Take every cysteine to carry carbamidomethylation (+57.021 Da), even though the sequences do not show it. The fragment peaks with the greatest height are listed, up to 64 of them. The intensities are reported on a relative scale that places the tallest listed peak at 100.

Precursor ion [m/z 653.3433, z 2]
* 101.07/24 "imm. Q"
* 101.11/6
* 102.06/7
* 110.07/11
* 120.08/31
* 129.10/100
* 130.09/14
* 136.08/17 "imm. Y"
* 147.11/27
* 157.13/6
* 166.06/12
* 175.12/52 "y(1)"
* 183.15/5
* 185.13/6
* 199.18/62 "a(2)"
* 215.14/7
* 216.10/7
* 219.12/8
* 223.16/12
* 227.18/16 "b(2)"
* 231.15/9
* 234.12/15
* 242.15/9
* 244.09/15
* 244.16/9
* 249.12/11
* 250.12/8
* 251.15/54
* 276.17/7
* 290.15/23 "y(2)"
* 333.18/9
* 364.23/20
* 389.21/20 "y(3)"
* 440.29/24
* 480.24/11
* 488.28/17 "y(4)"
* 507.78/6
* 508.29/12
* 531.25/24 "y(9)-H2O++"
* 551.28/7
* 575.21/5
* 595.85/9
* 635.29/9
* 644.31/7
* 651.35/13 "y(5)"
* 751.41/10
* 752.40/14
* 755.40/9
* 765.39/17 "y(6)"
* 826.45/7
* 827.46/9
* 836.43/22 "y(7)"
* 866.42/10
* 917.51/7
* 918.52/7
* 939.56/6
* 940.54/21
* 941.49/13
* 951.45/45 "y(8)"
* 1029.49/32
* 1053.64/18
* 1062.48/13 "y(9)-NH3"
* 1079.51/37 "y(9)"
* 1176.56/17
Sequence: LLQDANYVVDR [near certain]
Modifications: none; Formula: C57H92N16O19; Monoisotopic mass: 1304.6725 Da; Error: -0.3 ppm; Source protein: ClpX-type ZB domain-containing protein (100121647, A0A7M7GF59); Residues: 312-322; Neutral mass: 1304.672 Da; Stretches of unproven order: none

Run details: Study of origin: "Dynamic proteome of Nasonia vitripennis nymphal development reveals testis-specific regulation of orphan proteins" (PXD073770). Source species: Nasonia vitripennis. The proteins had been digested by trypsin. Mass spectrometer: Q Exactive HF.